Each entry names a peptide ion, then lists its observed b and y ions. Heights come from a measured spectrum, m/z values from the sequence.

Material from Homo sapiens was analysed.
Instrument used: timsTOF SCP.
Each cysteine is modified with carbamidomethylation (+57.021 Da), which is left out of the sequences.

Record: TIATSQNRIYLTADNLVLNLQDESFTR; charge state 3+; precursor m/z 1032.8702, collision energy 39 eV
[474.26,100] <b5>
[498.24,10] <y8++>
[639.31,88] <y5>
[717.88,91] <y12++>
[831.93,65] <b15++>
[882.40,66] <y7>
[938.00,74] <b17++>
[1108.11,83] <b20++>
[1109.52,43] <y9>

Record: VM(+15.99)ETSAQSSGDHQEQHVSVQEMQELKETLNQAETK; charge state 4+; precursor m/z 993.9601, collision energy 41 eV
[247.11,41] <b2>
[376.15,100] <b3>
[377.20,93] <y3>
[477.20,72] <b4>
[576.30,61] <y5>
[690.34,51] <y6>
[904.47,9] <y8>
[994.41,71] <b10>
[1010.01,76] <y17++>

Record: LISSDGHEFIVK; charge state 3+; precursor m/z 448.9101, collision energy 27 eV
[246.18,77] <y2>
[359.27,49] <y3>
[386.72,37] <y6++>
[415.23,67] <y7++>
[506.33,37] <y4>
[516.26,72] <y9++>
[516.27,76] <b5>
[559.78,62] <y10++>
[616.32,100] <y11++>
[635.38,61] <y5>
[772.44,46] <y6>
[944.48,31] <y8>
[1031.52,39] <y9>
[1118.55,46] <y10>

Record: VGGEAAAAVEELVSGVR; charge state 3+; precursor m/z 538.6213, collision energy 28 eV
[214.12,53] <b3>
[274.19,38] <y2>
[414.20,34] <b5>
[418.24,54] <y4>
[444.74,59] <y8++>
[485.24,39] <b6>
[494.28,100] <y9++>
[517.31,42] <y5>
[556.27,63] <b7>
[627.31,54] <b8>
[630.39,55] <y6>
[726.38,37] <b9>
[759.44,35] <y7>
[855.42,55] <b10>
[888.48,55] <y8>
[984.46,37] <b11>
[1097.55,24] <b12>